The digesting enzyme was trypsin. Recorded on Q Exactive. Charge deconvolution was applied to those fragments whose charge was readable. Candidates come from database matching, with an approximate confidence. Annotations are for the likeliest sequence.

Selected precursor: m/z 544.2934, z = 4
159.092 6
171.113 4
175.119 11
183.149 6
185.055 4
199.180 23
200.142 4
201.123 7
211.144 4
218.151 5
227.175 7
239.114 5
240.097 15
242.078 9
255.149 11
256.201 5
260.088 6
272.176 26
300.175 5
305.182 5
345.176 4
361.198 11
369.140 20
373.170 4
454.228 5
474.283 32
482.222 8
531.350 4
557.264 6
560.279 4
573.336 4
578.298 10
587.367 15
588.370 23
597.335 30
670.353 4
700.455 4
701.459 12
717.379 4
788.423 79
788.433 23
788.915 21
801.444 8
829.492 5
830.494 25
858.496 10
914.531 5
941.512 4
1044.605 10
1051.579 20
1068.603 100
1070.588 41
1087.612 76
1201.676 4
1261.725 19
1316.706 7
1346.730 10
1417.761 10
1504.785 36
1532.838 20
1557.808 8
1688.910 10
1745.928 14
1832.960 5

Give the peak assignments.
218.151 → y2 +AK
717.379 → y6
1201.676 → y10
1316.706 → y11 +D
1417.761 → y12 +T
1504.785 → y13 +S
1688.910 → y15 +LA
1745.928 → y16 +G
1832.960 → y17 +S
227.175 → b2 +LL
201.123 → y2-NH3
1557.808 → y14-H2O
199.180 → a2
242.078 → int. DSG-H2O
260.088 → int. DSG
373.170 → int. LDSG

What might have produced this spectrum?
LLDSGLASTDDIKKIEQEAK (near certain)

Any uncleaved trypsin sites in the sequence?
No cut occurred after K13 and K14, so the count is 2.

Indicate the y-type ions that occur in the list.
y2, y6, y10, y11, y12, y13, y15, y16 and y17.

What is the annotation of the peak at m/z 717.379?
Ion: y6. m/z: 717.379. Corresponds to the last 6 residues (IEQEAK), charge 1+.

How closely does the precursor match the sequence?
Calc. m/z 544.2942, error -1.5 ppm.